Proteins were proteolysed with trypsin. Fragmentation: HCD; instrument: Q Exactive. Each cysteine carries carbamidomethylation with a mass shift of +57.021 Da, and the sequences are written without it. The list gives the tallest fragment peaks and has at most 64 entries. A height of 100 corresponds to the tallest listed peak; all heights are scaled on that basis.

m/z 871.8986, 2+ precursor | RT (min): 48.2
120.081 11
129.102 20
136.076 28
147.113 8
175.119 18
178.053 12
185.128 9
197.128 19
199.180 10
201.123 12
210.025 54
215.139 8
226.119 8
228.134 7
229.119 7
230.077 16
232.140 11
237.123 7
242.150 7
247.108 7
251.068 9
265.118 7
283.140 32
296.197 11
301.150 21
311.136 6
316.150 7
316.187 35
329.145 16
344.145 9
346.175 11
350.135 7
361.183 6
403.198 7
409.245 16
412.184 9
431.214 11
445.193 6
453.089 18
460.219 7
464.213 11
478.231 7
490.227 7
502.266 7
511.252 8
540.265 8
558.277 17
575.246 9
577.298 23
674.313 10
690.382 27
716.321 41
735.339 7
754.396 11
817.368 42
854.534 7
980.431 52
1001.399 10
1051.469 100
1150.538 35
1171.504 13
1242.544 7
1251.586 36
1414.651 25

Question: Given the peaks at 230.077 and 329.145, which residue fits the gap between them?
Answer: A residue mass of 99.068, that of valine (V), matches the observed gap of 99.068.

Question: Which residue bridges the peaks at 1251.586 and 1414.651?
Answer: The separation is 163.065, consistent with tyrosine (Y) at residue mass 163.063.

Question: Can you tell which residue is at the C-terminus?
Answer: R (arginine).

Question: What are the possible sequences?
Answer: GDGVYTVAYTPEEEGR, high

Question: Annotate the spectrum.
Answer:
mz,ion
136.076,Y immonium
175.119,y1
201.123,int TV
230.077,b3
232.140,y2
237.123,int YT-CO
247.108,int YT-H2O
265.118,int YT
301.150,a4
311.136,b4-H2O
329.145,b4
361.183,y3
490.227,y4
575.246,b6-H2O
674.313,b7-H2O
716.321,y6
817.368,y7
980.431,y8
1051.469,y9
1150.538,y10
1251.586,y11
1414.651,y12

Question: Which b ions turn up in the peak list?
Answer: b3 and b4.